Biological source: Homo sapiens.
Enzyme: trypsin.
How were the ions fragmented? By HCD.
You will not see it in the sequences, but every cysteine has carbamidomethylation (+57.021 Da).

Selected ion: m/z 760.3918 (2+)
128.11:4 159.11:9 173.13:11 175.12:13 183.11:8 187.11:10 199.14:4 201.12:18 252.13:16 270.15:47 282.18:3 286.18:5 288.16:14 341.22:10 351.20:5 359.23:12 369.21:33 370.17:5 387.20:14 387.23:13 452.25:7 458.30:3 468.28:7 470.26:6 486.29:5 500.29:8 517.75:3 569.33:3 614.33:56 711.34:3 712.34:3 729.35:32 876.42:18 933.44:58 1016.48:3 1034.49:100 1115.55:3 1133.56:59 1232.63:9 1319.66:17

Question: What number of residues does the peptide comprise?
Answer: It has 14 residues.

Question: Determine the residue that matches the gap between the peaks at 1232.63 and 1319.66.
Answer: For a gap of 87.03, the match is serine (S), with residue mass 87.03.

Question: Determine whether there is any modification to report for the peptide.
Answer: Yes, the peptide has deamidation on N9.

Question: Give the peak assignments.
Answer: 175.12 [y(1)], 387.20 [y(3)], 500.29 [y(4)], 614.33 [y(5)], 729.35 [y(6)], 876.42 [y(7)], 933.44 [y(8)], 1034.49 [y(9)], 517.75 [y(9)^2+], 1232.63 [y(11)], 1319.66 [y(12)], 201.12 [b(2)], 288.16 [b(3)], 387.23 [b(4)], 486.29 [b(5)], 370.17 [y(3)-NH3], 711.34 [y(6)-H2O], 1016.48 [y(9)-H2O], 183.11 [b(2)-H2O], 270.15 [b(3)-H2O], 369.21 [b(4)-H2O], 468.28 [b(5)-H2O], 569.33 [b(6)-H2O], 173.13 [a(2)], 359.23 [a(4)], 458.30 [a(5)], 159.11 [internal-SV-CO], 187.11 [internal-SV], 199.14 [internal-VV], 286.18 [internal-SVV]

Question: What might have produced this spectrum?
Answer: VTSVVTGFN[+0.9840]NLPDR
Confidence: 0.95

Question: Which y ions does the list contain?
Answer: y1, y3, y4, y5, y6, y7, y8, y9, y11 and y12.

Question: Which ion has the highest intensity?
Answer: The annotation at m/z 1034.49 is y(9), which stands for the last 9 residues (TGFNNLPDR), charge 1+.